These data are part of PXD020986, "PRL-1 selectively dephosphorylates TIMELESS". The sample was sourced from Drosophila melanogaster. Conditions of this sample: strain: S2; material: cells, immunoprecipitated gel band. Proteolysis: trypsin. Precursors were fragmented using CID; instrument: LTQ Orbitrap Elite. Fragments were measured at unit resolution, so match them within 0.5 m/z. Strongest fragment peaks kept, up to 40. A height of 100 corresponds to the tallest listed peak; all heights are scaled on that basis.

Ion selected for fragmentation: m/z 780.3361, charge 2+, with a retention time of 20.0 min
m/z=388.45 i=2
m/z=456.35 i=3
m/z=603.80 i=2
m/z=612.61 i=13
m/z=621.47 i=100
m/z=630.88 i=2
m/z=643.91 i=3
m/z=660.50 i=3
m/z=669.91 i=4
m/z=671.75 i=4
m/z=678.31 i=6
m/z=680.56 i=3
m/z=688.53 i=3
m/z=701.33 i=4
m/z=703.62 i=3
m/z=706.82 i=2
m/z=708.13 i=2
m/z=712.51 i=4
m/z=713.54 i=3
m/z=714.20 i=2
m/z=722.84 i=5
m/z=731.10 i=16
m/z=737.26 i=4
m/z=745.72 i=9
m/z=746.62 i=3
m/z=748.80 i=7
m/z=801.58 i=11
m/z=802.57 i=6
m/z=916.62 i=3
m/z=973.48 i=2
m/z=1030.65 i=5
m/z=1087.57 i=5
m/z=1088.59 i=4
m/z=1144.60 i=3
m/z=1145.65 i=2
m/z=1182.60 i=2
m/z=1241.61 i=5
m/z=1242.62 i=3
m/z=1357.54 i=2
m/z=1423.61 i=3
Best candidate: FGNPGGGGGGGGGGGNNNR (prob. 0.99)
Mods: none | Molecular formula: C60H90N26O24 | Theoretical neutral mass: 1558.6621 Da | Error: -2.9 ppm | Stretches of unproven order: F1-N3, G13-R19
Fragment assignments: 388.45 (a4), 456.35 (b5-NH3), 612.61 (y16-H2O++), 621.47 (y16++), 688.53 (y7), 701.33 (b9), 745.72 (y8), 746.62 (y8 isotope), 916.62 (y11), 973.48 (y12), 1030.65 (y13), 1087.57 (y14), 1088.59 (y14 isotope), 1144.60 (y15), 1145.65 (y15 isotope), 1241.61 (y16), 1242.62 (y16 isotope)